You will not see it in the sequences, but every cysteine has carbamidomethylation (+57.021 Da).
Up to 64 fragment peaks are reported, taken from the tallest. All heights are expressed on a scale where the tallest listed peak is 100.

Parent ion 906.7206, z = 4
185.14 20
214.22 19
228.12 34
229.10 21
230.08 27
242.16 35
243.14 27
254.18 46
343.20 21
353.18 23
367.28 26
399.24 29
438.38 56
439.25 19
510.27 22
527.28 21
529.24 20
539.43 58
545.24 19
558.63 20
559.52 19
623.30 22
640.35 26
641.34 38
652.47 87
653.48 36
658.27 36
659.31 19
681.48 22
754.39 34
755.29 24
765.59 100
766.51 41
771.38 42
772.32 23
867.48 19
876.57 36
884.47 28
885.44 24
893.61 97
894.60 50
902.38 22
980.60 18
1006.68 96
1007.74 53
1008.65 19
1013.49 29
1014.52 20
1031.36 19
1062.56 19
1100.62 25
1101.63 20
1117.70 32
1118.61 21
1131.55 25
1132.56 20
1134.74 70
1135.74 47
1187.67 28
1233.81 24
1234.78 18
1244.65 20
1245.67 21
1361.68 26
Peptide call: IDNADELLESFLEGFHDESTQVQLQLLTAIVK[+8.0142]
P(correct): 99%
Monoisotopic mass: 3622.8498 Da; Precursor mass error: +1.0 ppm; Intensity explained: 71%; Cleavages seen: 18 of 31; Precursor neutral mass: 3622.853 Da
Ion assignments: 254.18 y2, 367.28 y3, 438.38 y4, 539.43 y5, 652.47 y6, 765.59 y7, 893.61 y8, 1006.68 y9, 1134.74 y10, 1233.81 y11, 681.48 y12^2+, 343.20 b3, 529.24 b5, 658.27 b6, 771.38 b7, 884.47 b8, 1013.49 b9, 1100.62 b10, 1245.67 b22^2+, 876.57 y8-NH3, 1117.70 y10-NH3, 640.35 b6-H2O, 754.39 b7-NH3, 867.48 b8-NH3, 1361.68 y24-H2O^2+ or y12, 902.38 parent-H2O^4+, 439.25 y4 isotope, 653.48 y6 isotope, 659.31 b6 isotope, 766.51 y7 isotope, 772.32 b7 isotope, 894.60 y8 isotope, 1007.74 y9 isotope, 1014.52 b9 isotope, 1101.63 b10 isotope, 1118.61 y10-NH3 isotope, 1135.74 y10 isotope, 1234.78 y11 isotope

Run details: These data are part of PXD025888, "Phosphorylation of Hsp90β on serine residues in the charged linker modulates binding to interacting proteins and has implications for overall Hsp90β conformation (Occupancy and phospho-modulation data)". The sample was prepared from Homo sapiens. For these measurements the instrument was Orbitrap Fusion. Expect fragment mass errors of up to 0.5 m/z.